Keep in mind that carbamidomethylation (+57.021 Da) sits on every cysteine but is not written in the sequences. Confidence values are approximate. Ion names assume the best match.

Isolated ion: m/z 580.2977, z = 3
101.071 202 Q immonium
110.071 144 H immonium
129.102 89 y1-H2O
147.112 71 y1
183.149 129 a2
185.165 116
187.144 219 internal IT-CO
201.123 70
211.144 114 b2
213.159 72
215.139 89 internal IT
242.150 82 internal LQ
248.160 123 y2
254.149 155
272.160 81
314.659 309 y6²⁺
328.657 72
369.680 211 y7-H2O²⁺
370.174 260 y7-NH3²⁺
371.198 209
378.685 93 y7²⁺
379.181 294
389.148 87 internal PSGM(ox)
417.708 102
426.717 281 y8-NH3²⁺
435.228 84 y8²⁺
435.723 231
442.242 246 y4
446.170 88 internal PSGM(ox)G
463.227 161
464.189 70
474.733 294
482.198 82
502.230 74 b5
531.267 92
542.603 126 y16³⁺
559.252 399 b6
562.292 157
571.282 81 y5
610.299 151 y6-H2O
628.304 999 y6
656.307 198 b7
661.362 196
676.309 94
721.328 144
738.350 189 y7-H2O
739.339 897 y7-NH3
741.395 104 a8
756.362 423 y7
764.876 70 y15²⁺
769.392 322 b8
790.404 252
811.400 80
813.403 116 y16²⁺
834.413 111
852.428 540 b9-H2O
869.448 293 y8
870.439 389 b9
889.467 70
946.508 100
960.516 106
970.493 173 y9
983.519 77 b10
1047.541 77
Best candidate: IPSGM(ox)GPITLQGEGHTK
Reliability: 99%
Lower-ranked matches: none in contention
Monoisotopic mass: 1737.8720 Da
Share of listed intensity explained: 71%
Order not shown by the fragments: S3-M5, G14-H15

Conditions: Source organism: Marchantia polymorpha. The study compares Marchantia polymorpha knock-down mutants of the FERONIA homolog (Mpfer-1) and the MARIS homolog (Mpmri-1) with wild-type Tak-1 and Tak-2 by transcriptomics and proteomics. It asks how these cell wall integrity components regulate defense and abscisic acid responses. Thalli with rhizoids ground, urea/DTT extraction, chloroform-methanol precipitation, trypsin digest; pooled library SCX StageTip fractionation; EASY-nLC 1200 C18 nanoLC, Q Exactive Plus, data-dependent Top15 HCD. The sample: run type: fraction series; material: thallus with rhizoids; pooled conditions: Tak-1, Tak-2, Mpfer-1, Mpmri-1; extract: strong cation exchange fractionation; fraction: SCX fraction 8. Protease used: trypsin. MS/MS on Q Exactive Plus, fragmentation by HCD.